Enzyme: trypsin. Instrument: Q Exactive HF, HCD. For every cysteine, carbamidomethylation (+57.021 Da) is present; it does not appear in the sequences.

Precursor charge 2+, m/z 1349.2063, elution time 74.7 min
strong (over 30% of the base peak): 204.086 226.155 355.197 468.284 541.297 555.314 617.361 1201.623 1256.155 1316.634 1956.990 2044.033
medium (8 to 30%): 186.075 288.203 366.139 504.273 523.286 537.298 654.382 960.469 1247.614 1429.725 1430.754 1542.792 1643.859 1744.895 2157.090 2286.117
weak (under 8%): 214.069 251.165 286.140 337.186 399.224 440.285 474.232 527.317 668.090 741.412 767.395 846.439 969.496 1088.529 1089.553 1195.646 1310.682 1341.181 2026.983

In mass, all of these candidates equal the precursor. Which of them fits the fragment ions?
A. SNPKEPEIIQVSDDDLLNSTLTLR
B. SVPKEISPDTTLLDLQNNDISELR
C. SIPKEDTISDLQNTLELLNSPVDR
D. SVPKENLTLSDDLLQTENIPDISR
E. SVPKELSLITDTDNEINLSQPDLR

The answer is B. For the b and y ions, the match counts are 1 for A, 20 for B, 2 for C, 4 for D and 9 for E.

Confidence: high
Ion assignments: y2 +LR 288.203 | y4 +SE 504.273 | y5 +I 617.361 | y7 +ND 846.439 | y8 +N 960.469 | y9 +Q 1088.529 | y10 +L 1201.623 | y11 +D 1316.634 | y12 +L 1429.725 | y13 +L 1542.792 | y14 +T 1643.859 | y15 +T 1744.895 | y17 +PD 1956.990 | y18 +S 2044.033 | y19 +I 2157.090 | y20 +E 2286.117 | y22^2+ +PK 1256.155 | b5 541.297 | b6 +I 654.382 | b7 +S 741.412 | y18-17 2026.983 | y22-17^2+ 1247.614 | b5-18 523.286 | internal PK 226.155 | internal PKE-18 337.186 | internal PKE 355.197 | internal PKEI 468.284 | internal PKEIS 555.314